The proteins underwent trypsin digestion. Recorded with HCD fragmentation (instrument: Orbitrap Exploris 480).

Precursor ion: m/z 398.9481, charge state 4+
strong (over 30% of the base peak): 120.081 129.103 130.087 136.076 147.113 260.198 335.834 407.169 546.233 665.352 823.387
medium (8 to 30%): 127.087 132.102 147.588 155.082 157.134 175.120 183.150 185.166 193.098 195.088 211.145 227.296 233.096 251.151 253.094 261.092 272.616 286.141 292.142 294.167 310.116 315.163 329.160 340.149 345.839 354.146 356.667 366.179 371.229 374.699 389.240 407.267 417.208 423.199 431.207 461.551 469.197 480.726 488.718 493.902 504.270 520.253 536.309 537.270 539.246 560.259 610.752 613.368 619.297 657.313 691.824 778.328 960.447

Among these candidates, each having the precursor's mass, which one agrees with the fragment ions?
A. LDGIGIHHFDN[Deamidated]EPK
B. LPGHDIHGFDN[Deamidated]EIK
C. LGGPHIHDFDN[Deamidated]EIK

B (LPGHDIHGFDN[Deamidated]EIK).

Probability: 0.99
Matched peaks:
ion	m/z
imm(F)	120.081
y1-H2O	129.103
y1-NH3	130.087
y1	147.113
a2	183.150
b2	211.145
y2	260.198
int PGH	292.142
int GHD	310.116
int HDI	366.179
y3-H2O	371.229
y3	389.240
int PGHD	407.169
int GHDI	423.199
y12+++	461.551
y8++	480.726
y13+++	493.902
y4	504.270
b5	520.253
y9++	537.270
y5	619.297
int PGHDIH	657.313
y12++	691.824
y7	823.387
y8	960.447